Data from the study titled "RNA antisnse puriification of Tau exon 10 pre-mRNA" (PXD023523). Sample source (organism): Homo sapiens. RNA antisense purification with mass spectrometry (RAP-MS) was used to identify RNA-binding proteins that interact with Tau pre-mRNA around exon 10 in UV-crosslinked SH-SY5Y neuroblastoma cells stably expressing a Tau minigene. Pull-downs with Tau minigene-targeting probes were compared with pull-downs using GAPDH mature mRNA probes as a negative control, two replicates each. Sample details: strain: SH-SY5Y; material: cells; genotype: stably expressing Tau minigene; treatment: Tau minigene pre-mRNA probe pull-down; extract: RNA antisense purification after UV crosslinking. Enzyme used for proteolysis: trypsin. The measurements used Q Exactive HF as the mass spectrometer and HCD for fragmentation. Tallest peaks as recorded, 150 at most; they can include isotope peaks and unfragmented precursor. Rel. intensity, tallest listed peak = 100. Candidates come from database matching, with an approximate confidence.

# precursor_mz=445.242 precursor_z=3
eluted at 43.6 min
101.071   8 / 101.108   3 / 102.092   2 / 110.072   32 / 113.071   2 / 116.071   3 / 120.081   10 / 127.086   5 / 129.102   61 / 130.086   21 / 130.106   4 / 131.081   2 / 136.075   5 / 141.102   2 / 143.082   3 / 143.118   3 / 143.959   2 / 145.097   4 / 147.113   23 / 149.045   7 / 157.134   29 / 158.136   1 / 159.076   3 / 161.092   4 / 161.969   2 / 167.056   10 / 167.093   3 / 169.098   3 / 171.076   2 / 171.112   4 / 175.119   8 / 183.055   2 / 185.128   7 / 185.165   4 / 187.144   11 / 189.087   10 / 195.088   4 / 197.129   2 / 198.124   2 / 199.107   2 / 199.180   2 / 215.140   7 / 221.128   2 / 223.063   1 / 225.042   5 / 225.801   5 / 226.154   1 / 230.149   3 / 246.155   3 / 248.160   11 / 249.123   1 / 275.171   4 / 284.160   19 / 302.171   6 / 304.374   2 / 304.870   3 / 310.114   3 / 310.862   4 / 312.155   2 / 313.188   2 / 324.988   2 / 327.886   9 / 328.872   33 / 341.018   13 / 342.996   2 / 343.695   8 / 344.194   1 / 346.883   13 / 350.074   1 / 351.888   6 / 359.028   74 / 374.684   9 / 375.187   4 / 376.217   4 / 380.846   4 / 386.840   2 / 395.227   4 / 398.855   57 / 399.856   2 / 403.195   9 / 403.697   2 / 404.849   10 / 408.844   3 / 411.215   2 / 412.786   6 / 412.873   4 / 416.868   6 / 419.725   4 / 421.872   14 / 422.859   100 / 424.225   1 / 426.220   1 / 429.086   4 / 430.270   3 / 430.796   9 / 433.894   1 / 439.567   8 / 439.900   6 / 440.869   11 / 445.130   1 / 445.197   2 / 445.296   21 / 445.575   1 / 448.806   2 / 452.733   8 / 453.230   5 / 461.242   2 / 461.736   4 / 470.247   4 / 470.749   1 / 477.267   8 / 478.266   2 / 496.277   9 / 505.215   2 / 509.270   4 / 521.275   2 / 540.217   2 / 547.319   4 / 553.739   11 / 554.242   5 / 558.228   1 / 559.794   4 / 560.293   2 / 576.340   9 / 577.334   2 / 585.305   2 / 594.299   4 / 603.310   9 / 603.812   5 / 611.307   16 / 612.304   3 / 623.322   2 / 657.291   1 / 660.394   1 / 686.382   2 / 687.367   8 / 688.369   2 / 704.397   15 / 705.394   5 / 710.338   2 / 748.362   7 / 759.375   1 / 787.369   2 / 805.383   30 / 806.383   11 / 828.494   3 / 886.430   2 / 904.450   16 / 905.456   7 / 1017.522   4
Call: KSTLVGHDTFTK - very high
Mods: none | Calculated mass: 1332.7038 Da | Explained intensity: 36% | Cleavages seen: 11 of 11 | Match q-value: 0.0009 | Source protein: Streptavidin (P22629) | Position in protein: 145-156 | Neutral mass: 1332.704 Da | Cleavage: one end was not made by the enzyme | Stretches of unproven order: none
Fragment ions:
y1 147.113
y2 248.160
y3 395.227
y4 496.277
y5 611.307
y6 748.362
y6^2 374.684
y7 805.383
y7^2 403.195
y8 904.450
y8^2 452.733
y9^2 509.270
y10^2 559.794
y11^2 603.310
b4 430.270
b8^2 419.725
b9^2 470.247
b11^2 594.299
y1-H2O 129.102
y1-NH3 130.086
y2-H2O 230.149
y2-NH3^2 116.071
y4-H2O 478.266
y7-H2O 787.369
y8-H2O 886.430
b2-H2O 198.124
b2-NH3 199.107
b8-NH3^2 411.215
b9-H2O^2 461.242
b9-NH3^2 461.736
b11-H2O^2 585.305
a1 101.108
parent-NH3^3 439.567
internal STL-H2O 284.160
internal STL 302.171
internal GHD 310.114
imm(H) 110.072
imm(F) 120.081
y1-H2O M+1 130.106
y6^2 M+1 375.187
y7^2 M+1 403.697
parent-NH3^3 M+1 439.900
y8^2 M+1 453.230
b9^2 M+1 470.749
y10^2 M+1 560.293
y11^2 M+1 603.812
y7 M+1 806.383
y8 M+1 905.456